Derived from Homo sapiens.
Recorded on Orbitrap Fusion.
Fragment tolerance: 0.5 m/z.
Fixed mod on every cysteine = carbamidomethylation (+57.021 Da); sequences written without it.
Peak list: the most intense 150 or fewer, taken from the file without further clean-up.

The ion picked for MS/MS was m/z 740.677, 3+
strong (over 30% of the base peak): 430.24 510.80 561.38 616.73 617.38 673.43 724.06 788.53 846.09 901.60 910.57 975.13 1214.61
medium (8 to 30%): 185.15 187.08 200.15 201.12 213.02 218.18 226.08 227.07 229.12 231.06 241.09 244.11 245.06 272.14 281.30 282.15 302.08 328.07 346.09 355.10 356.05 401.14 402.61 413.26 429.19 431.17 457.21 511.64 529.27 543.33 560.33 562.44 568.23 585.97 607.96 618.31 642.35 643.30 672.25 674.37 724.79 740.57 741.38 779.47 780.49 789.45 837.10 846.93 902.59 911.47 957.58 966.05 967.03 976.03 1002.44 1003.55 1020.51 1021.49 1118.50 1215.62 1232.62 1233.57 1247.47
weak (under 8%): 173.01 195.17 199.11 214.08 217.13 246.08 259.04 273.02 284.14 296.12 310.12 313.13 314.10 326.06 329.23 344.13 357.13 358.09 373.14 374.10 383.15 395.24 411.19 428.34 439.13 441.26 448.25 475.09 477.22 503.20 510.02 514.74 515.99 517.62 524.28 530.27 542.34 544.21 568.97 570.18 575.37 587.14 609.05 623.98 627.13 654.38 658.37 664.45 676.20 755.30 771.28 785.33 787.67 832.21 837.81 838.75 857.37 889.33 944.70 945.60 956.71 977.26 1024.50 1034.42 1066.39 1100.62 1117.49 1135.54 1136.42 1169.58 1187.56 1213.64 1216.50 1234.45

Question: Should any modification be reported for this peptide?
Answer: Yes. The peptide carries the following: a heavy SILAC label on R17 and a heavy SILAC label on R19.

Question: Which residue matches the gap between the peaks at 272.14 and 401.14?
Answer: A residue mass of 129.04, that of glutamate (E), matches the observed gap of 129.00.

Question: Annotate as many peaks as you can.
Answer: b2 173.01, y1 185.15, a3 244.11, b3 272.14, y4++ 281.30, y2 282.15, b4 401.14, y3-H2O 430.24, y3-H2O isotope 431.17, y3 448.25, y8++ 510.80, b10++ or y4-H2O 543.33, y4 561.38, y4 isotope 562.44, y9++ 568.23, y10++ 616.73, y11++ 673.43, y12++ 724.06, y13++ 788.53, y14++ 846.09, y15-H2O++ 901.60, y15++ 910.57, y16++ 975.13, y8-H2O 1002.44, y8-NH3 1003.55, y8 1020.51, y8 isotope 1021.49, y17++ 1024.50, y9 1135.54, y9 isotope 1136.42, y10 1232.62, y10 isotope 1233.57

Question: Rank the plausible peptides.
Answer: GDVEEDETIPDSEQDIR[Label:13C(6)15N(4)]PR[Label:13C(6)15N(4)]
Certainty: confident, 99%

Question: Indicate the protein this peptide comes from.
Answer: Transportin-1 (TNPO1, Q92973), residues 328 to 346.